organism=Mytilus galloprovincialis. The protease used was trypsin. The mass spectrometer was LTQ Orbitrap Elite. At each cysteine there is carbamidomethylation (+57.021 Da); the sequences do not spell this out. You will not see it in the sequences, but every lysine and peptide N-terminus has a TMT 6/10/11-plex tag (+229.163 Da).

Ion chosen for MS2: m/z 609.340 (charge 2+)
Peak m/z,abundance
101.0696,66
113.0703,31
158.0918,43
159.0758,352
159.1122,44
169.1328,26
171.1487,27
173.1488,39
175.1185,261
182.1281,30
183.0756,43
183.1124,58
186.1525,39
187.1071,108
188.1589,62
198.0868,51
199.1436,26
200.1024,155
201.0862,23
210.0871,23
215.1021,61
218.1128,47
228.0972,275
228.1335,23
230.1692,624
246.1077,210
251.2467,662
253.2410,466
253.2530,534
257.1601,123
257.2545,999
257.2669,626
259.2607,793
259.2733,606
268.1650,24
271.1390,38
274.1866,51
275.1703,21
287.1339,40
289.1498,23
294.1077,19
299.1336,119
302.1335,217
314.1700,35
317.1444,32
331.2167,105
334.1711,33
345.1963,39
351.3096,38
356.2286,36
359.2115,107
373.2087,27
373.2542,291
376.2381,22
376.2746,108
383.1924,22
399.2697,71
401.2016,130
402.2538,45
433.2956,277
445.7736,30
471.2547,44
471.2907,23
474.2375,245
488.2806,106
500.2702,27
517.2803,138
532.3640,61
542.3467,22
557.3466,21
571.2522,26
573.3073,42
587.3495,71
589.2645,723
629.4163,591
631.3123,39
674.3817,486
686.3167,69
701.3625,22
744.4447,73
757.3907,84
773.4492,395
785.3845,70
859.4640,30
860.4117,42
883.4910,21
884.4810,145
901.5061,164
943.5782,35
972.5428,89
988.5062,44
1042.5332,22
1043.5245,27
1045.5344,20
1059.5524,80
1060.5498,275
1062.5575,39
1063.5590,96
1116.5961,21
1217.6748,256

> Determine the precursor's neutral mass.
1216.665 Da; that is (m/z − 1.00728) times 2.

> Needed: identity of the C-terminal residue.
Lysine (K).

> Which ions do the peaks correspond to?
230.1692 tag ion | 331.2167 a1 | 359.2115 b1 | 376.2746 y1 | 433.2956 y2 | 474.2375 b2 | 532.3640 y3 | 571.2522 b3-H2O | 589.2645 b3 | 629.4163 y4 | 686.3167 b4 | 744.4447 y5 | 757.3907 a5 | 785.3845 b5 | 859.4640 y6 | 1217.6748 precursor

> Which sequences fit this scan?
- EDDPVGK (0.99)

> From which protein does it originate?
Protocadherin Fat 4 (MGAL_10B040811, A0A8B6CNR6), residues 1759 to 1765.

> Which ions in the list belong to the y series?
y1, y2, y3, y4, y5 and y6.

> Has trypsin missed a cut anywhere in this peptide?
It has none.

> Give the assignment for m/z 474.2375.
m/z 474.2375: b2, the first 2 residues (ED), charge 1+.